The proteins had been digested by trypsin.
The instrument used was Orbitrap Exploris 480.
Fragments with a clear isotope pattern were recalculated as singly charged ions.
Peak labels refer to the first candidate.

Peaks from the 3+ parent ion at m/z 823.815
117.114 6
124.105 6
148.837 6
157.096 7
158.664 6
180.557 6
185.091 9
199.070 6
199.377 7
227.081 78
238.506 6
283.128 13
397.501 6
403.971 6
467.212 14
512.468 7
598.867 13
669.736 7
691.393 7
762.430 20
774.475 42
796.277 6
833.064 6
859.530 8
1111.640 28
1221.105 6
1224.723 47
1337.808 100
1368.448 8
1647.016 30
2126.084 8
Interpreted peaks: 283.128 [y2 +TY], 467.212 [y4 +PS], 1111.640 [b4], 1224.723 [b5 +I], 1337.808 [b6 +L], 774.475 [b8^2+ +PL], 1647.016 [b9 +V], 859.530 [b10^2+ +A], 157.096 [internal PS-28], 185.091 [internal PS]
Interpretation: [+304.2071]-K[+304.2071]C[+57.0215]DVILPLVAIATPSTY [0.99]
Modifications: a TMTpro tag on the N-terminus, a TMTpro tag on K1 and carbamidomethylation on C2 | Calculated monoisotopic mass: 2468.4210 Da | Observed mass: 2468.423 Da | Cleavage: one end was not made by the enzyme | Order taken from the database: K1-V4, P7-L8, I11-T13, P14-S15, T16-Y17